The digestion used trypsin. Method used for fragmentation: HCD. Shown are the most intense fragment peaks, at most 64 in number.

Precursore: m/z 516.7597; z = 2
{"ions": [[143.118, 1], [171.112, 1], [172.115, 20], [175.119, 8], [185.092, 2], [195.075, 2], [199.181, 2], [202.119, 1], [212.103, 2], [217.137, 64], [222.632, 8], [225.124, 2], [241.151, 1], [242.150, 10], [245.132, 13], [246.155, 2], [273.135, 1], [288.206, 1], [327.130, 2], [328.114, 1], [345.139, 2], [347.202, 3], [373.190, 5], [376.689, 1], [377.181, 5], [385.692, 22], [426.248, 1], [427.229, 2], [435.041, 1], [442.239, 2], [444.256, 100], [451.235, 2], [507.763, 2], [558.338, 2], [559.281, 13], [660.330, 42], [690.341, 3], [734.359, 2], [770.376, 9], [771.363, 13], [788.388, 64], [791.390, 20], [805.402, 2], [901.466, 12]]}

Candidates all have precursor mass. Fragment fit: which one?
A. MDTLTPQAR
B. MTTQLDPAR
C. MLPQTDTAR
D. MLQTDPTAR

D = MLQTDPTAR. Matched fragment ions of the b and y series: 4 for A, 4 for B, 7 for C and 12 for D.

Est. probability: 99%
Marked peaks:
  175.119 y1
  246.155 y2
  347.202 y3
  444.256 y4
  222.632 y4 2+
  559.281 y5
  660.330 y6
  788.388 y7
  901.466 y8
  451.235 y8 2+
  245.132 b2
  373.190 b3
  426.248 y4-H2O
  427.229 y4-NH3
  770.376 y7-H2O
  771.363 y7-NH3
  385.692 y7-H2O 2+
  442.239 y8-H2O 2+
  217.137 a2
  242.150 int LQ
  327.130 int QTD-H2O
  345.139 int QTD